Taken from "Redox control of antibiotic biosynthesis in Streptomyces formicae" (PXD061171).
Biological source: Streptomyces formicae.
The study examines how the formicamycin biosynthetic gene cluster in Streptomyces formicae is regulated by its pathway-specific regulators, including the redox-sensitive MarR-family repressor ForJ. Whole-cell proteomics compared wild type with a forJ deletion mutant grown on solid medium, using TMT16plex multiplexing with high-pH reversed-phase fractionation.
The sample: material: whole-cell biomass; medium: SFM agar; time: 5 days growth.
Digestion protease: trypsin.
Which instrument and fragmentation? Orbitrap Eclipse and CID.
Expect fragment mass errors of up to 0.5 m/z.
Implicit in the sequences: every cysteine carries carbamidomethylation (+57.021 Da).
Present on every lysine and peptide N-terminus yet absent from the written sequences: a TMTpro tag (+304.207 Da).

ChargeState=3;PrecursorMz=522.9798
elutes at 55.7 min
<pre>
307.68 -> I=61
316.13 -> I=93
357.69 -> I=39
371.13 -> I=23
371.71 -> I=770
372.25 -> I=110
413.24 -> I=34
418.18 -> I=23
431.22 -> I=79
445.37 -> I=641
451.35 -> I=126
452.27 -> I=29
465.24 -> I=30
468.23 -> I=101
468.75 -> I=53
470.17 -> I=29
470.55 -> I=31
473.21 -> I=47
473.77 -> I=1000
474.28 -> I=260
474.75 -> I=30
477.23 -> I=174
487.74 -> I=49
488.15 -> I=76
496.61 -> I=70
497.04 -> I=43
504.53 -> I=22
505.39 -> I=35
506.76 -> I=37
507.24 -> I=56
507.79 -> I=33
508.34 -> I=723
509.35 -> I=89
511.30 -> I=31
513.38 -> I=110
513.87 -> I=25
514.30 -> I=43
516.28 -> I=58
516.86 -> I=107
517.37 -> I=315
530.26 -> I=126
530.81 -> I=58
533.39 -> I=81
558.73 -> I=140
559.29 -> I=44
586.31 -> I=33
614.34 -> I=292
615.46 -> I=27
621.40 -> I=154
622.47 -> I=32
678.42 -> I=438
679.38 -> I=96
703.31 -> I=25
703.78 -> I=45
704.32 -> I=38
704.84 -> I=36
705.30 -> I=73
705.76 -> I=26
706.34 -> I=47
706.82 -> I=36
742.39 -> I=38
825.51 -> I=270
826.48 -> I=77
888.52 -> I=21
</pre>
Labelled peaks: 451.35 y1, 508.34 y2, 621.40 y3, 678.42 y4, 825.51 y5, 413.24 y5++, 614.34 b3, 742.39 b4, 371.71 b4++, 445.37 b5++, 473.77 b6++, 530.26 b7++, 558.73 b8++, 586.31 a3, 477.23 b2 or y6++, 452.27 y1 M+1, 509.35 y2 M+1, 615.46 b3 M+1, 622.47 y3 M+1, 679.38 y4 M+1, 826.48 y5 M+1
Possible sequences:
1) TAHQFGLGK 0.99
Molecular formula: C59[13C]14H117N15[15N]4O18
Explained intensity: 67%
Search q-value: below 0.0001
Protein match: Cell division protein FtsI [Peptidoglycan synthetase] (KY5_2722c, A0A291Q7H5)
Protein positions: 444-452
Precursor neutral mass: 1565.918 Da